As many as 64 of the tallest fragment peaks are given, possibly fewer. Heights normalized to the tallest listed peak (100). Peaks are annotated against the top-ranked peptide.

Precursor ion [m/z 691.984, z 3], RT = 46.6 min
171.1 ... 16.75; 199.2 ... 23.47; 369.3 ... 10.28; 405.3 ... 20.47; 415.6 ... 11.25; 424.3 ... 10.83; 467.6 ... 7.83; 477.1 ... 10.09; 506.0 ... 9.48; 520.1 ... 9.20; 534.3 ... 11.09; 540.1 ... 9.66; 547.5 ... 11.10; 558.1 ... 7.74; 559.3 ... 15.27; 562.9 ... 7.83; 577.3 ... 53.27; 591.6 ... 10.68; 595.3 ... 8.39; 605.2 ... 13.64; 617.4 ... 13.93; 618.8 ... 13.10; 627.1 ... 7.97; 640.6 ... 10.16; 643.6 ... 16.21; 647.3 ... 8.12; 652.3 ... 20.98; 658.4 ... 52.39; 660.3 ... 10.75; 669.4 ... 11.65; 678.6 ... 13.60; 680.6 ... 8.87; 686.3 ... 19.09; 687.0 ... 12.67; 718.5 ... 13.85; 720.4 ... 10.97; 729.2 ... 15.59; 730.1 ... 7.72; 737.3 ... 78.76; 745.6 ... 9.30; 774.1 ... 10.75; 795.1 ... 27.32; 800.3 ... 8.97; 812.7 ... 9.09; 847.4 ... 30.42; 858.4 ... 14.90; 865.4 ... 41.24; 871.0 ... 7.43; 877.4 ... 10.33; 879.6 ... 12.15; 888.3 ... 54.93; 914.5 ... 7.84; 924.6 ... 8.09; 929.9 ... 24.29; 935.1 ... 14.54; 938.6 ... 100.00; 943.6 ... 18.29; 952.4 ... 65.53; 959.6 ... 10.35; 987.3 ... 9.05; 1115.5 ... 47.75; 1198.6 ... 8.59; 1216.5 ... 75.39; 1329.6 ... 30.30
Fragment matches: 171.1 [a2], 199.2 [b2], 369.3 [y6++], 405.3 [y3], 558.1 [y9++], 559.3 [y5-H2O], 577.3 [y5], 605.2 [b11++], 617.4 [b6], 658.4 [y17+++], 669.4 [b12++], 686.3 [parent-H2O+++], 720.4 [y12-H2O++ or y6-NH3], 737.3 [y6], 795.1 [y13++], 847.4 [y7-H2O], 858.4 [b8], 865.4 [y7], 888.3 [y15++], 938.6 [y16++], 952.4 [y8], 959.6 [b9], 987.3 [y17++], 1115.5 [y9], 1198.6 [y10-H2O], 1216.5 [y10], 1329.6 [y11]
Hits:
1. TPTGEMKITYSQC[Carbamidomethyl]GDVMR (prob. 99%)
Molecular formula: C85H140N24O30S3
Cleavages seen: 13 of 17
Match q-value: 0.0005
Organism: Pogona vitticeps
Order not shown by the fragments: G4-E5, G14-D15, V16-R18

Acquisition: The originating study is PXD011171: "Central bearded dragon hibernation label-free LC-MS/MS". The sample material stems from Pogona vitticeps. The digest was prepared with trypsin. What were the spectra measured on? Orbitrap Fusion Lumos. Fragment m/z values are accurate only to about 0.5.